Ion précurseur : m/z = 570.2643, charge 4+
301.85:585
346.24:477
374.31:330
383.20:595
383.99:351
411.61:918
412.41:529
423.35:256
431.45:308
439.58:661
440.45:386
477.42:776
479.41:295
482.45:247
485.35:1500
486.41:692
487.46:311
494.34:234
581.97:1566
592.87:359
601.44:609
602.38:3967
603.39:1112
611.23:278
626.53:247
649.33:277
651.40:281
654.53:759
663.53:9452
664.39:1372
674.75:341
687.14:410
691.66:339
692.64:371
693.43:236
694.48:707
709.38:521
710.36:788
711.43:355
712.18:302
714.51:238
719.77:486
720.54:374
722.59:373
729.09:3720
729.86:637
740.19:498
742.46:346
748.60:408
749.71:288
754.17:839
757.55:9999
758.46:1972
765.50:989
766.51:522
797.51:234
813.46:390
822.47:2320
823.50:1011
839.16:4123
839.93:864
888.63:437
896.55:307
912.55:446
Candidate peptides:
1) KDERLDM[Oxidation]EEYMGYVENLK (almost certain, 98%)
Theoretical neutral mass: 2277.0293 Da | Mass error: -0.5 ppm | From protein: HEPN domain-containing protein (B9G79_14565, A0A1Z3NB55) | Residues: 100-117 | Precursor neutral mass: 2277.028 Da
Peak labels: 374.31 -> y3 | 602.38 -> y5 | 765.50 -> y6 | 822.47 -> y7 | 581.97 -> b9^2+ | 663.53 -> b10^2+ | 729.09 -> b11^2+ | 839.16 -> b13^2+ | 485.35 -> y4-H2O | 757.55 -> b12^2+ or b6 | 603.39 -> y5 M+1 | 766.51 -> y6 M+1 | 823.50 -> y7 M+1

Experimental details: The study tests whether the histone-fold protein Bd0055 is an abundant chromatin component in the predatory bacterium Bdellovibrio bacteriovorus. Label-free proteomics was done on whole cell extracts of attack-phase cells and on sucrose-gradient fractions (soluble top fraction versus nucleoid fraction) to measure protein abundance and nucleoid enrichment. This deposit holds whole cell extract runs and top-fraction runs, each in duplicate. Conditions of this sample: organism: Bdellovibrio bacteriovorus; material: cells; extract: sucrose gradient top fraction (soluble cytosolic proteins); method: LTQ Orbitrap Velos, CID, 120 min stepped gradient. Proteins were digested with trypsin. Fragmentation was done with CID. Fragment tolerance: 0.5 m/z.